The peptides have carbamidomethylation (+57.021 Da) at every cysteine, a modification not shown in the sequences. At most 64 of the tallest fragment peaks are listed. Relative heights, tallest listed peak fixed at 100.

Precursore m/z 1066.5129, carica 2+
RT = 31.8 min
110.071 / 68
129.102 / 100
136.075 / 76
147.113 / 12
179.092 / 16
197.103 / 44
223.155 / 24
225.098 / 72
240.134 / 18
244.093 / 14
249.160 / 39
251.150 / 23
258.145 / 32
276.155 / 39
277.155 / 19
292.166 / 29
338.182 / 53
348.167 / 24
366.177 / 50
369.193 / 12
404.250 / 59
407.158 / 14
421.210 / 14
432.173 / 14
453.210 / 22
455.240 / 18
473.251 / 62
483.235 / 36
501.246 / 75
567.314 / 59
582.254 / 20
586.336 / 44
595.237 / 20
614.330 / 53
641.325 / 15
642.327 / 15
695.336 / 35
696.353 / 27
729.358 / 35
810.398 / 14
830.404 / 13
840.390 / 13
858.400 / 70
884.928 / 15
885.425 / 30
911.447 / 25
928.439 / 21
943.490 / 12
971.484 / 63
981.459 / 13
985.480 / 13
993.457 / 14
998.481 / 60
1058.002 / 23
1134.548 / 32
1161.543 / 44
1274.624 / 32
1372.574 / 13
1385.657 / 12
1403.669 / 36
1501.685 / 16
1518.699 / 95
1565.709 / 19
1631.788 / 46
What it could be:
- YLAH[+15.9949]IDELYSTNEYKEK | medium
Peak labels: y1-H2O 129.102; y12 1518.699; immonium Y 136.075; b4 501.246; int(AH[+15.9949]) 225.098; b7 858.400; immonium H 110.071; b8 971.484; a4 473.251; y8 998.481; y3 404.250; y4 567.314; b5 614.330; int(LAH[+15.9949]) 338.182; y13 1631.788; a5 586.336; int(AH[+15.9949]-CO) 197.103; y9 1161.543; a2 249.160; y2 276.155; b4-H2O 483.235; y11 1403.669; b6 729.358; b9 1134.548; y2-H2O 258.145; y10 1274.624; int(YK) 292.166; y5 696.353; y7 911.447; parent-NH3++ 1058.002; int(AH[+15.9949]ID) 453.210; y15++ 928.439; b13 1565.709; b2 277.155; int(EYK) 421.210; int(NEY) 407.158; int(STNE) 432.173; b16++ 993.457; int(NE) 244.093; y6 810.398; b7-H2O 840.390; a7 830.404; y8-NH3 981.459; y1 147.113; a8 943.490; y11-H2O 1385.657

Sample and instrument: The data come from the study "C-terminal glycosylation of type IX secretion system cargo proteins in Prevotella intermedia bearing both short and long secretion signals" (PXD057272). Sampled organism(s): Prevotella intermedia ATCC 25611 = DSM 20706. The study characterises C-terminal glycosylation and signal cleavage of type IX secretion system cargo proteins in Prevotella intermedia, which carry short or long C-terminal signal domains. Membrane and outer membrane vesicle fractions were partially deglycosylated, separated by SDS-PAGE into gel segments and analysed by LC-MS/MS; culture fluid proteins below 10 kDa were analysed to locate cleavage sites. Sample conditions: strain: ATCC 25611; medium: brain-heart infusion and tryptic soy broth with hemin, vitamin K and cysteine; time: 24 h growth. The peptides come from proteins digested with trypsin. Spectrometer: Orbitrap Fusion Lumos.